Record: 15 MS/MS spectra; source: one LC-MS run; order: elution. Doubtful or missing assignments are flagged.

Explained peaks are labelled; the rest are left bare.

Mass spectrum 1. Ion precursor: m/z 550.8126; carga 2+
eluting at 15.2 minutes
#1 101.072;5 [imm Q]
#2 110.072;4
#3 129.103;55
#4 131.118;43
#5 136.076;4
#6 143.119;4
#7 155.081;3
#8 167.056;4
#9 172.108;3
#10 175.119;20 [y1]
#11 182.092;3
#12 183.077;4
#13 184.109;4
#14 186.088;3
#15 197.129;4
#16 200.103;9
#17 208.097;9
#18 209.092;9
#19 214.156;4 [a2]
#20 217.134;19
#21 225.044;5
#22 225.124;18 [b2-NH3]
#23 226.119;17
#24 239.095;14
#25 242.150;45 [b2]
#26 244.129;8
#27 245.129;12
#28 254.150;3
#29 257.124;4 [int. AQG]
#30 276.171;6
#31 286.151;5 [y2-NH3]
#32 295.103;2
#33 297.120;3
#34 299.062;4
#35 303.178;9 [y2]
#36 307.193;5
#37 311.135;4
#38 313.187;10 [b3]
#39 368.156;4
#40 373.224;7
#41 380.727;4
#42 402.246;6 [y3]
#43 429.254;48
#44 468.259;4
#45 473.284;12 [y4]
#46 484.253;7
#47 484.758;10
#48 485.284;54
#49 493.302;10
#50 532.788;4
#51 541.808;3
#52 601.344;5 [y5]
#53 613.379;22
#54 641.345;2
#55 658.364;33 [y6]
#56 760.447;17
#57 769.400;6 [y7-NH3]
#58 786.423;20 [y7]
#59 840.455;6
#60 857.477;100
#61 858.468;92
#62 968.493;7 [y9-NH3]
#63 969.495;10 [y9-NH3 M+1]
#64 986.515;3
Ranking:
  LQAQGQAVQR isolated at M+2	90%
Mods: none | Cleavages seen: 8 of 9 | Measured neutral mass: 1099.611 Da (M+2 peak)

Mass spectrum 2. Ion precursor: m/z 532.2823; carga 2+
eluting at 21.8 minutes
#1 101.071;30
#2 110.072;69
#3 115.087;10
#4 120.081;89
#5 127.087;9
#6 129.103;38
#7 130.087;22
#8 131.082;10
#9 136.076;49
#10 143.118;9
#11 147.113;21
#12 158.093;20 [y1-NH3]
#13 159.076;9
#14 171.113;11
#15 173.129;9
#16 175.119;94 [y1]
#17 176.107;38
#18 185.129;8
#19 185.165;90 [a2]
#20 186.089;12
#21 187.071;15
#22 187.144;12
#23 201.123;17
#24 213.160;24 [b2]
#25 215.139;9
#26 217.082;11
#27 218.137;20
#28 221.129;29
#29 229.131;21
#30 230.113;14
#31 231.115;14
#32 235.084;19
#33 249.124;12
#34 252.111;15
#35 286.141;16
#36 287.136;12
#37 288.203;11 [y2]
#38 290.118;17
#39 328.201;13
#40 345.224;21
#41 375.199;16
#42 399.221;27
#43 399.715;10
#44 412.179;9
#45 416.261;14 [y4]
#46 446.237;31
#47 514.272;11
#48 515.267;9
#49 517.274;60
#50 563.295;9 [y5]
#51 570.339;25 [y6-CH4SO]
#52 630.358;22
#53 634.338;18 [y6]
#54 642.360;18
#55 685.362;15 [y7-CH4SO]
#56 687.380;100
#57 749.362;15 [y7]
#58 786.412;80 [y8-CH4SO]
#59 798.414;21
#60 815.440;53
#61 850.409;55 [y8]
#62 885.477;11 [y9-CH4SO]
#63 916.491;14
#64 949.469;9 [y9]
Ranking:
  IVTDAM(ox)GALR isolated at M+1	90%
Mods: oxidation on M6 | Cleavages seen: 8 of 9 | Measured neutral mass: 1062.550 Da (M+1 peak)

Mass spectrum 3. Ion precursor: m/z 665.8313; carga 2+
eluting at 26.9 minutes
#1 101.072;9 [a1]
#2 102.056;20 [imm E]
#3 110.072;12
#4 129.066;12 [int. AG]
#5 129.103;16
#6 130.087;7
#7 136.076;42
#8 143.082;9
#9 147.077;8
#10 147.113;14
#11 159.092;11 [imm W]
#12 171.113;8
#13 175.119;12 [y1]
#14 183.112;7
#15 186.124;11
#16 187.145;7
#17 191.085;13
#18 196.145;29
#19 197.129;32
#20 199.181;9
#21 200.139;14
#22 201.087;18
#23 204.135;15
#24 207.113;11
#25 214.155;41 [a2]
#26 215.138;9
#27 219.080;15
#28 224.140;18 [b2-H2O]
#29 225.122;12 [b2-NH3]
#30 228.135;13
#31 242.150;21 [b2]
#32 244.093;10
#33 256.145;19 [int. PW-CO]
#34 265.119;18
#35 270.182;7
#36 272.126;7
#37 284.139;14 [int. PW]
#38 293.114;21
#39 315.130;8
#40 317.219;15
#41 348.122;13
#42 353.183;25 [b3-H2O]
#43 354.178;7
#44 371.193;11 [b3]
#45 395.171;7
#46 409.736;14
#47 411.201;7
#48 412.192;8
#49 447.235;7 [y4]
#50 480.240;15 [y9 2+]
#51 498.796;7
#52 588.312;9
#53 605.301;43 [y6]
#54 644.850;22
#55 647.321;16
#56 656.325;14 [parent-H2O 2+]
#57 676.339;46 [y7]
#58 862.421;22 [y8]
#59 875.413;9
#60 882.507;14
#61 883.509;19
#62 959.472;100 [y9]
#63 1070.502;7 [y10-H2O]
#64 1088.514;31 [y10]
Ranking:
  QIEPWAGTSQGR isolated at M+1	99%
Mods: none | Cleavages seen: 7 of 11 | Measured neutral mass: 1329.648 Da (M+1 peak)

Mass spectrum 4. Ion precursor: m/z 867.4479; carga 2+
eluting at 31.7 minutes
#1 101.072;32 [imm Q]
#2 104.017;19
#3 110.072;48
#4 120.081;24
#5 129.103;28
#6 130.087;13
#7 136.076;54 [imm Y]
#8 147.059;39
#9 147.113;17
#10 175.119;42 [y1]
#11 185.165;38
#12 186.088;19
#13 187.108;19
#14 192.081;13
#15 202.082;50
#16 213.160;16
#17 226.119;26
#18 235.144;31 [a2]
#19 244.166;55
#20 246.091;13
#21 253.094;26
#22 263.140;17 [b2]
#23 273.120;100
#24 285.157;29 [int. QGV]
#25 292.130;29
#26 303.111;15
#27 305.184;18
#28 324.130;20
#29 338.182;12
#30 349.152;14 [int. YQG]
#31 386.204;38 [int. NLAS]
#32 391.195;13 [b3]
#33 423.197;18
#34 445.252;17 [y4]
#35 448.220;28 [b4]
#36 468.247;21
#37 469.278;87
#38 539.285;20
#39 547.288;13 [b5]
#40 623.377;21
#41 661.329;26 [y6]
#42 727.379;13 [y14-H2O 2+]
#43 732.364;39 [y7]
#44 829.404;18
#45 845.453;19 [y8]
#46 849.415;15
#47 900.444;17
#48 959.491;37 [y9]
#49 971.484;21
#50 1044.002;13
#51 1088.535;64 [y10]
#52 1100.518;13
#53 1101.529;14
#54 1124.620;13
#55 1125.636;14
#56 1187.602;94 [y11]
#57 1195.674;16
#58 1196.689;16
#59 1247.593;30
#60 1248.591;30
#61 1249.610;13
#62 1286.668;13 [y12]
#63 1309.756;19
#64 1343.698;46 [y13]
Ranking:
  VYQGVVENLASEQAAR	99%
Mods: none | Cleavages seen: 11 of 15 | Measured neutral mass: 1732.881 Da

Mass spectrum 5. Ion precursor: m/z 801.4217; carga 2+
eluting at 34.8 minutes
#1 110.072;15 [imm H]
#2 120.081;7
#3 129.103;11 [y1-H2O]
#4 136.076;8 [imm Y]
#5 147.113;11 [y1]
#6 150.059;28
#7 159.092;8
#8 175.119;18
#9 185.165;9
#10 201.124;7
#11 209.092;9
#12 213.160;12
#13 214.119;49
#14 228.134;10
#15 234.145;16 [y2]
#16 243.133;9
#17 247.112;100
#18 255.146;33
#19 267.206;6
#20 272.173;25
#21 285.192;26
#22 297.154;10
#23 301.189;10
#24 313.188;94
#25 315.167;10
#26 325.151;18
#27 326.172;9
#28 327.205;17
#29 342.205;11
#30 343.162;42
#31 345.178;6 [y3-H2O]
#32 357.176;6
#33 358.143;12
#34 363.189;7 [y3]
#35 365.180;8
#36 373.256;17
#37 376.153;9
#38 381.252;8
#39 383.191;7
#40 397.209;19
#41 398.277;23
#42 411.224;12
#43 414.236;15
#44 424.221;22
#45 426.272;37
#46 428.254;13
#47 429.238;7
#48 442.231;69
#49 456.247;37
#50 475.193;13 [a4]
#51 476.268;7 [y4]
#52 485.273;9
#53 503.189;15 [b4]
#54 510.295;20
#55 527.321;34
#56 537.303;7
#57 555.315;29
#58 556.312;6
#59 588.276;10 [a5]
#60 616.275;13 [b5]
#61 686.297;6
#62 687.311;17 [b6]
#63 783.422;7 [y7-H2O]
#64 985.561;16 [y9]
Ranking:
  YSDHIALPVEIESK isolated at M+1	90%
Mods: none | Cleavages seen: 7 of 13 | Measured neutral mass: 1600.829 Da (M+1 peak)

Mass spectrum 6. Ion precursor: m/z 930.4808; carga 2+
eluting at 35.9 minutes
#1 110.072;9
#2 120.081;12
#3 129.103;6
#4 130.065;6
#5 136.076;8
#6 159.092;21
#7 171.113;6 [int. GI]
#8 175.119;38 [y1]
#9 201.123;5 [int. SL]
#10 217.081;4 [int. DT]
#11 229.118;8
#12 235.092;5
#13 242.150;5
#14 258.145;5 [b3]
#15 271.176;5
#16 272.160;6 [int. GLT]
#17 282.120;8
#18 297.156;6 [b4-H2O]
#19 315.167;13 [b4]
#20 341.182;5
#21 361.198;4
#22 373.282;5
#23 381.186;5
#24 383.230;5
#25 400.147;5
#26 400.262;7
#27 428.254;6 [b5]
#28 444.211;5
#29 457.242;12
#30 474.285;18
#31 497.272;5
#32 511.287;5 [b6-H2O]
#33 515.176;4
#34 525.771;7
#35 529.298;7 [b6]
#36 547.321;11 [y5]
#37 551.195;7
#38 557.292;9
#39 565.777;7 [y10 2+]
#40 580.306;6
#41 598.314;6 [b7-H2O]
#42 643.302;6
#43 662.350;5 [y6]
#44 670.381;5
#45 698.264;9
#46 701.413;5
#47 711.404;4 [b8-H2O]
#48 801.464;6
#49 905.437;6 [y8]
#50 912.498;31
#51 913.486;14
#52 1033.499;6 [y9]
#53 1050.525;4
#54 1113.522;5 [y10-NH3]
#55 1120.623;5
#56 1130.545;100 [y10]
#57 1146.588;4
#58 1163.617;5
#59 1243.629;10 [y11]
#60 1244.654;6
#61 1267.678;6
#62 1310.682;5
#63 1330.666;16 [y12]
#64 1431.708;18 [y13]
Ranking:
  SGIGLTSLPQNEDTLSAR isolated at M+1	99%
Mods: none | Cleavages seen: 11 of 17 | Measured neutral mass: 1858.947 Da (M+1 peak)

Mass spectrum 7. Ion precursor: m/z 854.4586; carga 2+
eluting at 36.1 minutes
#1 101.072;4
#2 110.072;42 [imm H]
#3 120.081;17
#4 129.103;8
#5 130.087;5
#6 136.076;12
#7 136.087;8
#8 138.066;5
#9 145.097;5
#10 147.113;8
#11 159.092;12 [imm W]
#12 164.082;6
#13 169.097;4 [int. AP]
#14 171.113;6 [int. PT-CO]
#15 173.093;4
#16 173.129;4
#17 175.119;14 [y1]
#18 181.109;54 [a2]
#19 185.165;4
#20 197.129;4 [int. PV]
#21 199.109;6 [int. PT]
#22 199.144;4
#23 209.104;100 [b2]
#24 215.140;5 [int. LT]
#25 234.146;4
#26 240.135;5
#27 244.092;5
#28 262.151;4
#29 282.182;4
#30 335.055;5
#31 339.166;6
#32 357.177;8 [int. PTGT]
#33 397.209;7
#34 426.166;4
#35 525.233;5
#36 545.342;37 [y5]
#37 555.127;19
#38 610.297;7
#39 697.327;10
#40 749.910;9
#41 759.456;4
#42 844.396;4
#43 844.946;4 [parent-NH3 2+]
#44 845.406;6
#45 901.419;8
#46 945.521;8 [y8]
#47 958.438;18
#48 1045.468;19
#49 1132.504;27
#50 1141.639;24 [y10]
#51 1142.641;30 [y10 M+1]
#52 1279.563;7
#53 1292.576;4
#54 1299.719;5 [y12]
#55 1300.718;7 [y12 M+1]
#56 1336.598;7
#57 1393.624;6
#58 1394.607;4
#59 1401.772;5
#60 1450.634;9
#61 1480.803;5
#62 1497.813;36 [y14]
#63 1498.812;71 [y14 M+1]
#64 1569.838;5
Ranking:
  HAPTGTPVWVDGVLTR isolated at M+2	75%
Measured neutral mass: 1706.903 Da (M+2 peak)

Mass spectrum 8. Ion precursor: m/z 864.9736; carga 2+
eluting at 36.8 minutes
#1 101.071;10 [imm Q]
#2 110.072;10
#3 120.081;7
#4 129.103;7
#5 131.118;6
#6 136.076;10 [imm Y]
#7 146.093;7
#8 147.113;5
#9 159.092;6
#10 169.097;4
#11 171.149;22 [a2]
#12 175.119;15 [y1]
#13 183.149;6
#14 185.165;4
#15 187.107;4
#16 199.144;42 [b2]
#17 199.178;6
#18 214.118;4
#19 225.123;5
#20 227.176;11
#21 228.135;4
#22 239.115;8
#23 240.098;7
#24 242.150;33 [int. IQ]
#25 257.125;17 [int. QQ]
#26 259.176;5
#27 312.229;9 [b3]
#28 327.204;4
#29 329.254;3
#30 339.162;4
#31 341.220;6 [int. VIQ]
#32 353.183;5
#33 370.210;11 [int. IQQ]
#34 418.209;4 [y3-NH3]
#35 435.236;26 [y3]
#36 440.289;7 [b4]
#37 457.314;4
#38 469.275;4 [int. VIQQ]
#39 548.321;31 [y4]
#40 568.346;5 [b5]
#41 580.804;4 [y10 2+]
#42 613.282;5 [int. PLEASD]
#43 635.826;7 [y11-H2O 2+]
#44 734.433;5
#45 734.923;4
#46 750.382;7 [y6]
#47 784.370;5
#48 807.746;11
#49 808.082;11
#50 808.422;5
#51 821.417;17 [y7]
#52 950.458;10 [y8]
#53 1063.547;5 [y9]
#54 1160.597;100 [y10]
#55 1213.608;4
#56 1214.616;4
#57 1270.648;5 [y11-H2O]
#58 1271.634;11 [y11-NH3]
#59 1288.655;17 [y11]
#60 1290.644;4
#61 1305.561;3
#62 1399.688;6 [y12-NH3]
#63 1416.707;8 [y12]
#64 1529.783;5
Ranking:
  VVIQQPLEASDIPYR isolated at M+1	99%
Mods: none | Cleavages seen: 11 of 14 | Measured neutral mass: 1727.933 Da (M+1 peak)

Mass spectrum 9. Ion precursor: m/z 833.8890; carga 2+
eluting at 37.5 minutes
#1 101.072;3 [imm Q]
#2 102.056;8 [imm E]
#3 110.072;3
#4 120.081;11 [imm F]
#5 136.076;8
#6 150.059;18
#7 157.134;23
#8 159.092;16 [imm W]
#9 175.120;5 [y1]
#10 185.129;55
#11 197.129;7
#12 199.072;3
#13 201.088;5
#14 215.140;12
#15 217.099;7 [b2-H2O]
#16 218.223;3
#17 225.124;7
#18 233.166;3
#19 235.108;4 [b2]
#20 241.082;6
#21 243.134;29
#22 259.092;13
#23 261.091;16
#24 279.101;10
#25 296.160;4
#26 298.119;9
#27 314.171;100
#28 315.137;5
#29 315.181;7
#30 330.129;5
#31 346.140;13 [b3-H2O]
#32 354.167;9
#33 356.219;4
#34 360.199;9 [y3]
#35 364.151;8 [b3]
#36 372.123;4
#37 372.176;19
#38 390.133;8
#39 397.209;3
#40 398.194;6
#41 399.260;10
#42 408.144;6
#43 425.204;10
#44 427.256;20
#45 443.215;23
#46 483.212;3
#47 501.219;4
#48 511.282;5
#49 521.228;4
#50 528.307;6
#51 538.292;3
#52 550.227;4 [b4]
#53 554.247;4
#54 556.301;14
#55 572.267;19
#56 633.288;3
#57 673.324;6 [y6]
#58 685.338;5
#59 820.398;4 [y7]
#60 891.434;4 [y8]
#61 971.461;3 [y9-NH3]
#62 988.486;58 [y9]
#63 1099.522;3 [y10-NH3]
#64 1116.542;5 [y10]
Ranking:
  FSEWQPAFTPDNAR isolated at M+1	99%
Mods: none | Cleavages seen: 9 of 13 | Measured neutral mass: 1665.763 Da (M+1 peak)

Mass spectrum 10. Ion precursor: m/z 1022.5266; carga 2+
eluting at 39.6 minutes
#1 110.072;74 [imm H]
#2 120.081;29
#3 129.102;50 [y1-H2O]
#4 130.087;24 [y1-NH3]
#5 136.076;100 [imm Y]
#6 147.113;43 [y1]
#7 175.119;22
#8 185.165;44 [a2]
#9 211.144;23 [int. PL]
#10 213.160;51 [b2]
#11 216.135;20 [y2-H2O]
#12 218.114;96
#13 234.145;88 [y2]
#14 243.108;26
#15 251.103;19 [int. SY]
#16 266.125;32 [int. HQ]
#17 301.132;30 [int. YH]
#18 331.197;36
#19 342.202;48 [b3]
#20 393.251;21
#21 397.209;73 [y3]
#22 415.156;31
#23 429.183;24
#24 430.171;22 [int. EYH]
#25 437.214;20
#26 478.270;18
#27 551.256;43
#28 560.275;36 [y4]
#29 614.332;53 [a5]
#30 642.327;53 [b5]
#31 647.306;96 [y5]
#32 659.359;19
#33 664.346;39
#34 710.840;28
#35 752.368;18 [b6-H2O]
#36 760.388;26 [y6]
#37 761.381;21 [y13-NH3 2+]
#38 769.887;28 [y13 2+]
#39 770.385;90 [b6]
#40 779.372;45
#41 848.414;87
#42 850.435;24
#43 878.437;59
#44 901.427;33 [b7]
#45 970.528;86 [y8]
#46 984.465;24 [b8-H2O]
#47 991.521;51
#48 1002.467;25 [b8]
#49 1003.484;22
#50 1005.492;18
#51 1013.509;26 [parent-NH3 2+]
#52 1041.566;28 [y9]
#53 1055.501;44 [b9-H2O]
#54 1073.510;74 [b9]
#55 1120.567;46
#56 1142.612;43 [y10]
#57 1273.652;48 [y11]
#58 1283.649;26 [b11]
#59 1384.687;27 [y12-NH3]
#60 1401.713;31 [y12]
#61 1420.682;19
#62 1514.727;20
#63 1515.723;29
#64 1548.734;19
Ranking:
  LVEYHQMTAPLISYYSK isolated at M+1	99%
Mods: none | Cleavages seen: 14 of 16 | Measured neutral mass: 2043.039 Da (M+1 peak)

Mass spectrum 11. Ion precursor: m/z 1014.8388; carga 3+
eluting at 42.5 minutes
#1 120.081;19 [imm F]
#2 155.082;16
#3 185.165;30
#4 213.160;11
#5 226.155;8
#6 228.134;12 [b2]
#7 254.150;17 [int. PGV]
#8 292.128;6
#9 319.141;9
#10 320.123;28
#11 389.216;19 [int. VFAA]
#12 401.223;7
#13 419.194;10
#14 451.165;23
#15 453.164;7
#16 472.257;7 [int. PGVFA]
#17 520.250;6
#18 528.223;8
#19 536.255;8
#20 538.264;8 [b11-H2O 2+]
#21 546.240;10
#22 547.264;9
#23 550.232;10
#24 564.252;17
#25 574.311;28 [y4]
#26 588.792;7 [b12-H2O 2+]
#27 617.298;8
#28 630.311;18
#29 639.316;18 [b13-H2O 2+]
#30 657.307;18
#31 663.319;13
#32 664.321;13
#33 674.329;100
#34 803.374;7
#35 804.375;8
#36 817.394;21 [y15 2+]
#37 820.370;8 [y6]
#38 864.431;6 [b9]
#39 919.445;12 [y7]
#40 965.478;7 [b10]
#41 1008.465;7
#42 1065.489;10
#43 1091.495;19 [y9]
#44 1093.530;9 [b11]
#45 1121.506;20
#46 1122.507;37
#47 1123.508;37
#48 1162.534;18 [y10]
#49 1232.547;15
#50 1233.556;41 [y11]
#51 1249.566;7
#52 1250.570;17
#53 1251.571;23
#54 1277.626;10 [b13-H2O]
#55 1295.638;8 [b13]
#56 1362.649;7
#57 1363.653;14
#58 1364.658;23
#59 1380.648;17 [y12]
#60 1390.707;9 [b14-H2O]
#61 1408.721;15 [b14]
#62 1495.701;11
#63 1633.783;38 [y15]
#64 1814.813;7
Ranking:
  VQSGIHGNATQTTIPGVFAAGDVMDHVYR isolated at M+1	90%
Mods: none | Cleavages seen: 13 of 28 | Measured neutral mass: 3041.495 Da (M+1 peak)

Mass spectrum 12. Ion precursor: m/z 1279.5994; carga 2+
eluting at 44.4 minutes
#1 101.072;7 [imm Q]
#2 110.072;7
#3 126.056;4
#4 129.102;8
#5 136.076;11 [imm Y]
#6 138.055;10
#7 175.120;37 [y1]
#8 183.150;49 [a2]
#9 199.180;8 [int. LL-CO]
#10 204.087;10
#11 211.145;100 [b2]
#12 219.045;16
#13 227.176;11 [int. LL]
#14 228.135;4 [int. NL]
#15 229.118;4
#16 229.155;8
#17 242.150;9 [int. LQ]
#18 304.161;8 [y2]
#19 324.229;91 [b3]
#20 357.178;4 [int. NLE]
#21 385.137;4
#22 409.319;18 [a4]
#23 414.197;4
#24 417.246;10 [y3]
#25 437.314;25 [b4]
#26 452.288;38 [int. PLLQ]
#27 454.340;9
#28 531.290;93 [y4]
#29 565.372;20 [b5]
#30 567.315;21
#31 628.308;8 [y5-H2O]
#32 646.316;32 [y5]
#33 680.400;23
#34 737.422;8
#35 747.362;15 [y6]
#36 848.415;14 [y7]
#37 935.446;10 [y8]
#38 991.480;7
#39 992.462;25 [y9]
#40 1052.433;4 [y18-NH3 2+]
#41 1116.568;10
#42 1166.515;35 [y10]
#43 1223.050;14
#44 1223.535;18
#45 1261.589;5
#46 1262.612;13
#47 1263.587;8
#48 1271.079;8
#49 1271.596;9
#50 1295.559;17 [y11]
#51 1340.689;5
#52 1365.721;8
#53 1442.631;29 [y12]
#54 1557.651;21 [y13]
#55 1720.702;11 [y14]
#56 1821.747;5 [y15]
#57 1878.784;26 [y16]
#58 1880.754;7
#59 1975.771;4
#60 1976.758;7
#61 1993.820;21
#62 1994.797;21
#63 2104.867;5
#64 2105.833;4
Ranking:
  IPLLQNGTYDFEC(pam)GSTTN(deam)NLER isolated at M+1	90%
Mods: propionamide on C13 and deamidation on N18 | Cleavages seen: 20 of 21 | Measured neutral mass: 2557.184 Da (M+1 peak)

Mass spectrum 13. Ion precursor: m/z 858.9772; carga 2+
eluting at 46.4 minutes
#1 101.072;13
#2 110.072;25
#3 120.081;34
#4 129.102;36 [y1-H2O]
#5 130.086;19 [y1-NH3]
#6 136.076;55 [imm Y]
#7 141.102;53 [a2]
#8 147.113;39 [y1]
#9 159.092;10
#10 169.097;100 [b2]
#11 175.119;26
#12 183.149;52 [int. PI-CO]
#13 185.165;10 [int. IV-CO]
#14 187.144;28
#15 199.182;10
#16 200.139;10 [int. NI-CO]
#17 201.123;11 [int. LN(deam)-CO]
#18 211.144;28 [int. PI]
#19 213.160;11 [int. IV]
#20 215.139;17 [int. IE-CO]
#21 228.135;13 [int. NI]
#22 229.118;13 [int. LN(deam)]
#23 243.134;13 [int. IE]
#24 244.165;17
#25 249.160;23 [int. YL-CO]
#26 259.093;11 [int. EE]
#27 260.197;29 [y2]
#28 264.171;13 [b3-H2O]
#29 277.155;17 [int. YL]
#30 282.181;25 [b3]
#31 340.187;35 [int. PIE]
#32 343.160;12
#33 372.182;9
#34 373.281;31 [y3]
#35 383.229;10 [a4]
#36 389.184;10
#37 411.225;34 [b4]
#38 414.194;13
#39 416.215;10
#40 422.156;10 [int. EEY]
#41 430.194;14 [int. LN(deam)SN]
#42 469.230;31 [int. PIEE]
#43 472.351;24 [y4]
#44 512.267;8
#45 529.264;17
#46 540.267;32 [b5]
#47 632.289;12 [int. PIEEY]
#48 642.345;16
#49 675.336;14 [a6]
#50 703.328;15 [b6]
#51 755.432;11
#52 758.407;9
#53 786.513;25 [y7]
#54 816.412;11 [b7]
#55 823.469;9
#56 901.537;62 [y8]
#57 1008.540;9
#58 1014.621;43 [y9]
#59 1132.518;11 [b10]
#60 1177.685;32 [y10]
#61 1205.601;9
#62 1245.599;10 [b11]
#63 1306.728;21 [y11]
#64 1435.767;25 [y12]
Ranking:
  APIEEYLN(deam)SNIVLLK	95%
Mods: deamidation on N8 | Cleavages seen: 12 of 14 | Measured neutral mass: 1715.940 Da

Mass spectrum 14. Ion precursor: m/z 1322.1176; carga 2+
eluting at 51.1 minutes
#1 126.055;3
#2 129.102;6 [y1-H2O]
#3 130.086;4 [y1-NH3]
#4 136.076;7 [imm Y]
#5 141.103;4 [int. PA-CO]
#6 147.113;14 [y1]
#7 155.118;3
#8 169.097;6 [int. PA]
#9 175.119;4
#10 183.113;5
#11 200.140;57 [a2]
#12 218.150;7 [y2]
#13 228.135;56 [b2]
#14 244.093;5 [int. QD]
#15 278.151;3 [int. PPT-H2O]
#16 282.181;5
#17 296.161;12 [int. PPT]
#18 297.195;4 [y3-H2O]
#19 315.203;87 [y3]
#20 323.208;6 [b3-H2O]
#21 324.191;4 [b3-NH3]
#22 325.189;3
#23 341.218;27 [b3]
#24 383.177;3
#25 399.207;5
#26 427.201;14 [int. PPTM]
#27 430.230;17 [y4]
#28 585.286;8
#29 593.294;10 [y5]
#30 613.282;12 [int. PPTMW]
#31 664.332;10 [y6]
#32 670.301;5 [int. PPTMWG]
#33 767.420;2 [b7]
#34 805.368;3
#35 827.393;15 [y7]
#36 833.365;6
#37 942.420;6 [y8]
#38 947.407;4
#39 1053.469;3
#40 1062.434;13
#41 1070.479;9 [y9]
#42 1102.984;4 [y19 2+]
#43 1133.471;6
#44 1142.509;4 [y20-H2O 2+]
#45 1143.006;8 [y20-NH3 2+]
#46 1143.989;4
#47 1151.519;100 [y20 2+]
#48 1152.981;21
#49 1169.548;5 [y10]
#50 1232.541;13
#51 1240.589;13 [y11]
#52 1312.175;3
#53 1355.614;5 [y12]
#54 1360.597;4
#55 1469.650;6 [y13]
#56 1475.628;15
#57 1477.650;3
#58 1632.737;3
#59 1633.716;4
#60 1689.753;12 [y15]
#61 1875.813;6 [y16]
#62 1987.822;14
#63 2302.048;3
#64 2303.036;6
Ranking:
  NLIPPTMWGYNDAVQDYAYDPAK isolated at M+1	99%
Mods: none | Cleavages seen: 18 of 22 | Measured neutral mass: 2642.221 Da (M+1 peak)

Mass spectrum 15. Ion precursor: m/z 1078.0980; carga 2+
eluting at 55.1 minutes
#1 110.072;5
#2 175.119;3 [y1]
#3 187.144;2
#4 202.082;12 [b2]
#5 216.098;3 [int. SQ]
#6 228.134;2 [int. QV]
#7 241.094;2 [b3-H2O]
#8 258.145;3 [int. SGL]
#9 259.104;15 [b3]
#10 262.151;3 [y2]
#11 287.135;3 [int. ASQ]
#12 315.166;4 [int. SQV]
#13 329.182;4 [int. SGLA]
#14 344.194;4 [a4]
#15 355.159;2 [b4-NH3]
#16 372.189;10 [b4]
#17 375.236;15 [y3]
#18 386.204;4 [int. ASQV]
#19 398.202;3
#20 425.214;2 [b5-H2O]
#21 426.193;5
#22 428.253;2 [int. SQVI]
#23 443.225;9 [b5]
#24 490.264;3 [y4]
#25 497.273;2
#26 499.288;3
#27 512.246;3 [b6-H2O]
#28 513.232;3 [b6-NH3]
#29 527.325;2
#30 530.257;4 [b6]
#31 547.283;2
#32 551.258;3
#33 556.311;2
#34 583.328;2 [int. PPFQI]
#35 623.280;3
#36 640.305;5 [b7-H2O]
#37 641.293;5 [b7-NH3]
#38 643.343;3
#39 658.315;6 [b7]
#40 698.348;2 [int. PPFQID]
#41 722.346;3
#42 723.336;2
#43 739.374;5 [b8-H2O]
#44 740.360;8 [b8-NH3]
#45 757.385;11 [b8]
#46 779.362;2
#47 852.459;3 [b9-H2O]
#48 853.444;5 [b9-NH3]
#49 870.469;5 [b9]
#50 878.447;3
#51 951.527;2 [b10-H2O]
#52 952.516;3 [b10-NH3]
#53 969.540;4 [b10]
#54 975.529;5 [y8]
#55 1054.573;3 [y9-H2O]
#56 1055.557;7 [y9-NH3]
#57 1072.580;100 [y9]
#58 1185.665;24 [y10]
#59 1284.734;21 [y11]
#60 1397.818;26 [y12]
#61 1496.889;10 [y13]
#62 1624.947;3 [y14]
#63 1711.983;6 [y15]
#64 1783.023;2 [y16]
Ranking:
  NSGLASQVIVLPPFQIDLSR isolated at M+1	99%
Mods: none | Cleavages seen: 15 of 19 | Measured neutral mass: 2154.181 Da (M+1 peak)

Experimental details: Proteins were cut into peptides with trypsin. The data come from Q Exactive.